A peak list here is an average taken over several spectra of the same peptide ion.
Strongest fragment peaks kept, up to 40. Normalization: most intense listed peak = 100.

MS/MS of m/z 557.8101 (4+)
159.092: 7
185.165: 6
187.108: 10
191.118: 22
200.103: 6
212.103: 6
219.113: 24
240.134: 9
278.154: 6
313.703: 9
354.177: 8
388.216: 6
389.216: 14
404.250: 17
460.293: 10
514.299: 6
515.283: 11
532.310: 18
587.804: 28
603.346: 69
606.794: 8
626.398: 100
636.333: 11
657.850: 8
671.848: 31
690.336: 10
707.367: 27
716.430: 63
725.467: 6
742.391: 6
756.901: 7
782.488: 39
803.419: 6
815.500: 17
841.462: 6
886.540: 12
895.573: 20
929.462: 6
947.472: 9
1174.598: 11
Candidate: KHGGFYLGSIGGPAAVLAQGSIK
ID confidence: near certain
Competing matches: none found
Modifications: none; Bonds covered: 11 of 22; Protein: Fumarate hydratase class I, aerobic (fumA, P0AC33); Position in protein: 476-498; Taxon: Escherichia coli; Order taken from the database: K1-Y6, G8-S9, I10-G12, G20-K23
Peak assignments: 603.346 y6; 716.430 y7; 671.848 b14++; 587.804 b12++; 707.367 b15++; 532.310 y5; 815.500 y8; 404.250 y4; 886.540 y9; 636.333 b13++; 515.283 y5-NH3; 1174.598 b12; 690.336 b6; 947.472 b9; 240.134 internal PAA; 756.901 b16++; 514.299 y5-H2O; 212.103 internal GGP; 803.419 b7; 200.103 internal AQ; 929.462 b9-H2O

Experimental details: Source species: Escherichia coli. Frag. method: HCD.